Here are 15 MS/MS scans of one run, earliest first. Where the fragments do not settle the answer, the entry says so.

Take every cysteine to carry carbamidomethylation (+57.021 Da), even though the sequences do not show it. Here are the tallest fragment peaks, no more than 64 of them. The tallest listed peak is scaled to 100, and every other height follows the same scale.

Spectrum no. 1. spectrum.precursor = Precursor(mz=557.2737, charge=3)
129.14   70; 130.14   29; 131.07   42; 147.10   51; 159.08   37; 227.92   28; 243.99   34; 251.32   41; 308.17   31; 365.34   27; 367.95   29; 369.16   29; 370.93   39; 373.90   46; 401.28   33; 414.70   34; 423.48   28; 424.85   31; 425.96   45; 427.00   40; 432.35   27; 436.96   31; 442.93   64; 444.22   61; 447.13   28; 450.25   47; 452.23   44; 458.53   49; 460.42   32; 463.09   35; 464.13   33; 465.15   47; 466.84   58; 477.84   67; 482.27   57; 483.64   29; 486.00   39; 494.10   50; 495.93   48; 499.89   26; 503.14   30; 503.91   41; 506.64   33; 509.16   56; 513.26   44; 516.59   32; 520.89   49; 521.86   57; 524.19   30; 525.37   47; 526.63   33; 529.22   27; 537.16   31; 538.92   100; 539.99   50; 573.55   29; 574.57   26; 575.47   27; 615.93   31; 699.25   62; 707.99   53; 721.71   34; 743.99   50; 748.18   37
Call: unidentified

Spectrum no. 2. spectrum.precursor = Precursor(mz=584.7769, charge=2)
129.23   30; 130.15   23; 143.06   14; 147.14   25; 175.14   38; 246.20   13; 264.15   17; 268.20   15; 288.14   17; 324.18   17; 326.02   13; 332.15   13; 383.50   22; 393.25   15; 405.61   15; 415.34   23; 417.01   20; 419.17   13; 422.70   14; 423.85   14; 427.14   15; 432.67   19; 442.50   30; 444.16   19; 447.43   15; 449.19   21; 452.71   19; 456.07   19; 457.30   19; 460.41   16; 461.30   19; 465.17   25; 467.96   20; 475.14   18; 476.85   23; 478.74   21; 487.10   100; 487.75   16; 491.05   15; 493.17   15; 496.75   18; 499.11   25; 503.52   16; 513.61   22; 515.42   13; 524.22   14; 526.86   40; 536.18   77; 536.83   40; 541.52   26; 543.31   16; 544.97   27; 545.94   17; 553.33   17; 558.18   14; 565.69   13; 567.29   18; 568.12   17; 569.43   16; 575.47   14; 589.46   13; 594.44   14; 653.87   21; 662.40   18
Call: unidentified

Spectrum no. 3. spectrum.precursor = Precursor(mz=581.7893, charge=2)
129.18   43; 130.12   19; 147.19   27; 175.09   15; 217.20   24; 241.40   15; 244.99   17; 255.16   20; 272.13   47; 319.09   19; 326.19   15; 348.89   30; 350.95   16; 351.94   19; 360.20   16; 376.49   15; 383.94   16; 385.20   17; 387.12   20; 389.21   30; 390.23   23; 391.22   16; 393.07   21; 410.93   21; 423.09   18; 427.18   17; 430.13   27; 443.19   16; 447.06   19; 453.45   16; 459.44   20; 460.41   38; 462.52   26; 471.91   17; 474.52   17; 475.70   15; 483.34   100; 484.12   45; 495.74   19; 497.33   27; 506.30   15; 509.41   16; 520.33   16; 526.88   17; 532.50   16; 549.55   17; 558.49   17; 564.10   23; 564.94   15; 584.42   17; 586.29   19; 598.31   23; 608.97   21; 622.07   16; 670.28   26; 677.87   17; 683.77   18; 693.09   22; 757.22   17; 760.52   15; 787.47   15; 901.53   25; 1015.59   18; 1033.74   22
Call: FNNSNNSIPR
Match confidence: high
Calculated monoisotopic mass: 1161.5527 Da | Bonds covered: 8 of 9 | Order taken from the database: N6-S7
Fragment assignments:
y1	175.09
y2	272.13
y3	385.20
y5	586.29
y6++	350.95
y7	787.47
y8	901.53
y9	1015.59
y2-NH3	255.16
b2-NH3	244.99

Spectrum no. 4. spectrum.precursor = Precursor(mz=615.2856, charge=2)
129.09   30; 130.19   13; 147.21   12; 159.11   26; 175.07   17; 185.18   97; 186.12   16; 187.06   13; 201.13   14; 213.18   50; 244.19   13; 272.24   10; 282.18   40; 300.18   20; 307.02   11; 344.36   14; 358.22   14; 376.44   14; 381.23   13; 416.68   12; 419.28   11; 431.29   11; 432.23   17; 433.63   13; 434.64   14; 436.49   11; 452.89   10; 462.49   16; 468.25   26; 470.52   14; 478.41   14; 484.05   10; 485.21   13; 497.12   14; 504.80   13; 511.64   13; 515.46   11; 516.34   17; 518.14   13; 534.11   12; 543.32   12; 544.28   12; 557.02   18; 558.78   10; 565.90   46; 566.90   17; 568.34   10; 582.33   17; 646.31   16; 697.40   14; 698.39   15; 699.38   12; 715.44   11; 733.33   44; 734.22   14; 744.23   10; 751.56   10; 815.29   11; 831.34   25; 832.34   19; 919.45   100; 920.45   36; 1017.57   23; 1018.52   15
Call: VISVSSNSNS[+79.9663]R
Match confidence: moderate
Could also be: VISVSSNS[+79.9663]NSR (very low)
From protein: Bud neck protein 5 (BNI5, P53890) | Residues: 323-333
Fragment assignments for the leading candidate:
y1	175.07
y4	543.32
y6	744.23
y7	831.34
b2	213.18
b3	300.18
y2-H3PO4	244.19
y3-H3PO4	358.22
y6-H3PO4	646.31
y7-H3PO4	733.33
y9-H3PO4	919.45
b3-H2O	282.18
b4-H2O	381.23
b5-H2O	468.25
a2	185.18
a3	272.24
y7-H3PO4 isotope	734.22
y9-H3PO4 isotope	920.45

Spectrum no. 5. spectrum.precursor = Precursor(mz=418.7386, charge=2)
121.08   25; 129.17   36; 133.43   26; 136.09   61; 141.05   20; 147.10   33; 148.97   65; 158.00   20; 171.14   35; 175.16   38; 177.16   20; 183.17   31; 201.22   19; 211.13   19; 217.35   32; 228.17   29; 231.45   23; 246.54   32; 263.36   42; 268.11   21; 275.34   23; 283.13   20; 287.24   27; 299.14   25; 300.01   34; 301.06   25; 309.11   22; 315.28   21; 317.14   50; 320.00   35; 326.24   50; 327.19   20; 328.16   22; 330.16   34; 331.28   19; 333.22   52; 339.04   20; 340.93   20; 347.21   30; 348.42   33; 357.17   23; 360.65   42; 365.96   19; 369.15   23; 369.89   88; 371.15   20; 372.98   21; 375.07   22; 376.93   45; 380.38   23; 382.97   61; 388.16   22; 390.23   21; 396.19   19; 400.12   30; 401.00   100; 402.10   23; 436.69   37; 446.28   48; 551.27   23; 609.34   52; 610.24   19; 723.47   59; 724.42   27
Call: LNYITGR
Match confidence: high
Calculated monoisotopic mass: 835.4552 Da | Bonds covered: 5 of 6 | From protein: Phosphoribosylaminoimidazole carboxylase (ADE2, P21264) | Residues: 376-382 | Order taken from the database: T5-G6
Fragment assignments:
y1	175.16
y3	333.22
y4	446.28
y5	609.34
y6	723.47
b2	228.17
b2-NH3	211.13
imm Y	136.09
y5 isotope	610.24
y6 isotope	724.42

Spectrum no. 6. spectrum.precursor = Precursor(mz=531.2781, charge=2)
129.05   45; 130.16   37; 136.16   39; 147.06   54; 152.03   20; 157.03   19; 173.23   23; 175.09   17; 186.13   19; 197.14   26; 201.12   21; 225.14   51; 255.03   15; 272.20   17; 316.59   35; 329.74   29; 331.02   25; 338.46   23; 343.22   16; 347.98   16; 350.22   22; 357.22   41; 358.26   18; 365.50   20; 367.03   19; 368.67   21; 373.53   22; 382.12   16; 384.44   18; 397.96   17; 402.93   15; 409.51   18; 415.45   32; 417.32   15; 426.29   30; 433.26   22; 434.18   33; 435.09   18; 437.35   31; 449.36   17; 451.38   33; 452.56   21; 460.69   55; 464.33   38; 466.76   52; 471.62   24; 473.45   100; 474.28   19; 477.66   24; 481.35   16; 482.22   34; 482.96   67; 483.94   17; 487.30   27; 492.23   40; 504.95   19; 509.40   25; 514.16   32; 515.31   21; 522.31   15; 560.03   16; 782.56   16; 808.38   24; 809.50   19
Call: HSLVTS[+79.9663]PLK
Match confidence: low
Could also be: HSLVT[+79.9663]SPLK (very low)
Fragment assignments for the leading candidate:
y1	147.06
y3	357.22
b2	225.14
b4	437.35
y1-H2O	129.05
y4-H3PO4	426.29
a2	197.14
prec-H3PO4++	482.22
prec-H2O++	522.31

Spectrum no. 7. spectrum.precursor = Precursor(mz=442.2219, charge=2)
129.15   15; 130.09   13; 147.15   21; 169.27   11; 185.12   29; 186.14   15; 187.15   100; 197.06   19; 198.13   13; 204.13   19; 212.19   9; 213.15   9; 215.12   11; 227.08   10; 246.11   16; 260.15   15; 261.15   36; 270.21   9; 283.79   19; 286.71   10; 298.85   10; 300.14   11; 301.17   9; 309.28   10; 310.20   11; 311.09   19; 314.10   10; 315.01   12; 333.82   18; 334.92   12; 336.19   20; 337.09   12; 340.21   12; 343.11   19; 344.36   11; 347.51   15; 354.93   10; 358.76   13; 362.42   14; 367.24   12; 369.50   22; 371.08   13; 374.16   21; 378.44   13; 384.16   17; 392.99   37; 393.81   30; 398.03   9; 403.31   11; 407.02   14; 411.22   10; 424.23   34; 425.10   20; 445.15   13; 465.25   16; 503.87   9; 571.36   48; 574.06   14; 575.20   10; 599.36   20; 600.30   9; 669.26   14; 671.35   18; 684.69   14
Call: TLS[+79.9663]QIGGK
Match confidence: high
Calculated monoisotopic mass: 882.4212 Da | Bonds covered: 5 of 7 | From protein: 1,3-beta-glucan synthase component FKS1 (FKS1, P38631) | Residues: 1183-1190 | Order taken from the database: T1-L2, S3-Q4
Fragment assignments:
y1	147.15
y2	204.13
y3	261.15
y4	374.16
y6	669.26
b2	215.12
y6-H3PO4	571.36
b2-H2O	197.06
a2	187.15
prec-H3PO4++	392.99

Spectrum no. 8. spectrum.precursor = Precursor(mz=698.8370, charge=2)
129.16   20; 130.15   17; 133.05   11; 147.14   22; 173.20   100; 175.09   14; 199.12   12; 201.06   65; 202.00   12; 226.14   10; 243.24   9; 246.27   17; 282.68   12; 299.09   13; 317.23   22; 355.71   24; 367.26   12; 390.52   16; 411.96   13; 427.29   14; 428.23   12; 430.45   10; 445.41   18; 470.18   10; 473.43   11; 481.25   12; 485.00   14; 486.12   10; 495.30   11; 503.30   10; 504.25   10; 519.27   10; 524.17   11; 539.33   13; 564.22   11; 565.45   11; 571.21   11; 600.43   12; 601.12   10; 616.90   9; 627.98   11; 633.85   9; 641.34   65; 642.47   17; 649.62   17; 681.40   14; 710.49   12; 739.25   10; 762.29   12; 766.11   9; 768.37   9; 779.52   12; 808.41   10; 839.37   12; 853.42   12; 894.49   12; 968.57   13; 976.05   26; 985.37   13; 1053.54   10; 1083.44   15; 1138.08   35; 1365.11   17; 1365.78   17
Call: SLLDCS[+79.9663]PVQAVK
Match confidence: very high
Calculated monoisotopic mass: 1395.6469 Da | Bonds covered: 10 of 11 | From protein: PHO85 cyclin-7 (PCL7, P40186) | Residues: 64-75 | Order taken from the database: S1-L2
Fragment assignments:
y1	147.14
y2	246.27
y3	317.23
y4	445.41
y6	641.34
y7	808.41
y8	968.57
y8++	485.00
y9	1083.44
b2	201.06
b7	853.42
y1-H2O	129.16
y4-H2O	427.29
y7-H3PO4	710.49
y9-H3PO4	985.37
b5-H2O	571.21
b10-H3PO4	1053.54
a2	173.20
y6 isotope	642.47

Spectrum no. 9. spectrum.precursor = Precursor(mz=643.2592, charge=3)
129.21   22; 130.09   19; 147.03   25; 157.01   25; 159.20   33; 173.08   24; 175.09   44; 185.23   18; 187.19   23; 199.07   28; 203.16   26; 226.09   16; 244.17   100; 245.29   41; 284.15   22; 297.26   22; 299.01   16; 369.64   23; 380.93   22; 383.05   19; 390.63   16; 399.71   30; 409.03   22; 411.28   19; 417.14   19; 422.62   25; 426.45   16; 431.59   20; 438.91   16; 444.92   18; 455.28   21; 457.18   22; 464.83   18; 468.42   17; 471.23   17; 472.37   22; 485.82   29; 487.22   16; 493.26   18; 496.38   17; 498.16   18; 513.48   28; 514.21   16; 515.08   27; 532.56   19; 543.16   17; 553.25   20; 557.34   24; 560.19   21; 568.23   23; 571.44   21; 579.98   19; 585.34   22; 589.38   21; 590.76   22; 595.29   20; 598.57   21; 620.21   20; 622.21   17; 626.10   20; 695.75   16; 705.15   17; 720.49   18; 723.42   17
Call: unassigned

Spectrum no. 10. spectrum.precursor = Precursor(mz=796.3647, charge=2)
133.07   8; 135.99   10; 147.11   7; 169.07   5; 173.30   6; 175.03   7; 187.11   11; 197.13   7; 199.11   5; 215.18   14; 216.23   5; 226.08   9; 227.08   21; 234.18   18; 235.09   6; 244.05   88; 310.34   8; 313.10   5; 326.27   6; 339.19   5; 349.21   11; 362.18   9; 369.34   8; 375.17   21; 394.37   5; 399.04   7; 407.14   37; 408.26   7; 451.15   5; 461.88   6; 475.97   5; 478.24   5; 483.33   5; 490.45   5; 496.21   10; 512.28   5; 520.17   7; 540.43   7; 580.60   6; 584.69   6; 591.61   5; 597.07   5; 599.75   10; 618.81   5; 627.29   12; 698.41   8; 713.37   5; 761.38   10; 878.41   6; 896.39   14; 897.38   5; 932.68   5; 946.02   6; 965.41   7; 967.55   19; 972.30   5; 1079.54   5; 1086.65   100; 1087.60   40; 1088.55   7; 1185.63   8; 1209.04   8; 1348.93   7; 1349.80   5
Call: LTLSNS[+79.9663]PTAMFDSK
Match confidence: high
Calculated monoisotopic mass: 1590.7001 Da | Bonds covered: 8 of 13 | From protein: Vacuolar protein sorting-associated protein 27 (VPS27, P40343) | Residues: 152-165 | Order taken from the database: L1-T2, L3-S6, P7-T8
Fragment assignments:
y1	147.11
y2	234.18
y3	349.21
y4	496.21
y5	627.29
y6	698.41
y8	896.39
b2	215.18
y4-H2O	478.24
y8-H2O	878.41
y10-H3PO4++	540.43
b2-H2O	197.13
b3-H2O	310.34
b5-NH3	512.28
a2	187.11
y8 isotope	897.38

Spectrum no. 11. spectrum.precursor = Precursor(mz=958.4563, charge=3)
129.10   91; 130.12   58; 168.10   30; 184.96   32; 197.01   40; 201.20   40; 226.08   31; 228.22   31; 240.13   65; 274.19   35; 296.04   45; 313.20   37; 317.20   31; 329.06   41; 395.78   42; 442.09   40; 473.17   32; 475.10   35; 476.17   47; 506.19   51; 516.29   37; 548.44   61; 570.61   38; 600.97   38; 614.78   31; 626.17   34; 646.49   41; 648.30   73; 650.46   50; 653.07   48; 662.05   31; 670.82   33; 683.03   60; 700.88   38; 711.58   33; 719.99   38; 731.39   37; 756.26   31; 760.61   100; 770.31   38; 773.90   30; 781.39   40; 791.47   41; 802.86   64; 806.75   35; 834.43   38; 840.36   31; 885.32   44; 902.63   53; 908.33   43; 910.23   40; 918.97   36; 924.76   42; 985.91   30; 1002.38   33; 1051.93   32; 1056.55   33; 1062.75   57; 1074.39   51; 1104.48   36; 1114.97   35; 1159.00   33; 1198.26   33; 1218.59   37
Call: unknown

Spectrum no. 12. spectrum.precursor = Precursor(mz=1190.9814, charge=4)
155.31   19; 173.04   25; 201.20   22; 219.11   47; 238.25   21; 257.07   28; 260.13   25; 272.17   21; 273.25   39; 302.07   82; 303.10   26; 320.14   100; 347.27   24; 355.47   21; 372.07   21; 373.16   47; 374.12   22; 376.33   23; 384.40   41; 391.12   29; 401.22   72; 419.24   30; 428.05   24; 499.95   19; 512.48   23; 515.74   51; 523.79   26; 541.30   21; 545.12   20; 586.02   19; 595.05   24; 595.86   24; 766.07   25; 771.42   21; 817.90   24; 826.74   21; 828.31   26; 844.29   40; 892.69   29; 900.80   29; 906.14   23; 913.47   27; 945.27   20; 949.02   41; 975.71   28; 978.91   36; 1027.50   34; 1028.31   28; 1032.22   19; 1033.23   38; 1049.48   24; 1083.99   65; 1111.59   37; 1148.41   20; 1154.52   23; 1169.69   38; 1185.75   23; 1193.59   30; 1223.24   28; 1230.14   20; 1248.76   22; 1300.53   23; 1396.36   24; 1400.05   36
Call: not identified

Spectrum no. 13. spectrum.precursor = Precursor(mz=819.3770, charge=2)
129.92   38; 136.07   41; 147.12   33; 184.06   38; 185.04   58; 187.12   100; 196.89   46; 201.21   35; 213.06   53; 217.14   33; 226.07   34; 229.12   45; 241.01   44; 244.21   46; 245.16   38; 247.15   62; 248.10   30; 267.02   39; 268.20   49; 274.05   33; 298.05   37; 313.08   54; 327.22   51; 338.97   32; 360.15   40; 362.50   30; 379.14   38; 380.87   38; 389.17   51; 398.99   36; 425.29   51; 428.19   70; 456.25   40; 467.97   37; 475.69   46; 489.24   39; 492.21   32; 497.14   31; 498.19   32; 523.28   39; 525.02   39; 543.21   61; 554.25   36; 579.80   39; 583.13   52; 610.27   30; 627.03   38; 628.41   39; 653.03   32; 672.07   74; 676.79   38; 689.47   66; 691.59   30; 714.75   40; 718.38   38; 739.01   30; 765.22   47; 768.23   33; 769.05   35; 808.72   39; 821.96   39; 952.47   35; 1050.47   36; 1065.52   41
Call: LVNEPTNS[+79.9663]DIVELD
Match confidence: moderate
Could also be: LVNEPT[+79.9663]NSDIVELD (very low)
Fragment assignments for the leading candidate:
y2	247.15
b3	327.22
b4	456.25
b9	1050.47
b9-H3PO4	952.47
b10-H3PO4	1065.52

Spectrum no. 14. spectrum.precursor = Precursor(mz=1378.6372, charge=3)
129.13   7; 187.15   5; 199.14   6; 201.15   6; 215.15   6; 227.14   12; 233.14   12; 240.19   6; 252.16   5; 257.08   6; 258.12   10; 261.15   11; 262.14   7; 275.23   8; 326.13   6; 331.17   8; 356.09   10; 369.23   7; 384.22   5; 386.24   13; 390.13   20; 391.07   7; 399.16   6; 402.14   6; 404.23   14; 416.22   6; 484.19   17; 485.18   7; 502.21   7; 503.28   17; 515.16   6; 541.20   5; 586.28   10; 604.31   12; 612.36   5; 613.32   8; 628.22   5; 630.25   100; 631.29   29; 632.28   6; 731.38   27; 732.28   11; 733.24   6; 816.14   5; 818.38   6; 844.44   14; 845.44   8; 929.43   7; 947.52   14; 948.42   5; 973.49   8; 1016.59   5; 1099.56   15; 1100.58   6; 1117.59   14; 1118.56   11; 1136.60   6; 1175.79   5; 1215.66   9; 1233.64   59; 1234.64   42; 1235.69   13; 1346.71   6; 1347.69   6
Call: no confident match

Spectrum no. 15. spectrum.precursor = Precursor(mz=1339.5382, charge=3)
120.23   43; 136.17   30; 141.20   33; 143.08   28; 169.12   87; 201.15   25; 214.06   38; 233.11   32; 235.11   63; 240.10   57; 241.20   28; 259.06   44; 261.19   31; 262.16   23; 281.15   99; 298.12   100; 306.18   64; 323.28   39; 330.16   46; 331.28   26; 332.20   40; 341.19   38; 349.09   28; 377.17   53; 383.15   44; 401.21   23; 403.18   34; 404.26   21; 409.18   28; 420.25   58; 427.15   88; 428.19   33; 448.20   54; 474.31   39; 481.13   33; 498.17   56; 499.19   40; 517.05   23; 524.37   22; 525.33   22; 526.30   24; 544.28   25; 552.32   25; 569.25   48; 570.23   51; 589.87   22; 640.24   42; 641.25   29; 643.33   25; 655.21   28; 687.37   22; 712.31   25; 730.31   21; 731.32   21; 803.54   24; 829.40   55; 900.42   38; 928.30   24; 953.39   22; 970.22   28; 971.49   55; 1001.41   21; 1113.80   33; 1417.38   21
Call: unidentified

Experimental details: Sampled organism(s): Saccharomyces cerevisiae. Enzyme: trypsin. Data acquired on Orbitrap Fusion Lumos. Low-resolution MS/MS; allow 0.5 m/z on fragment masses.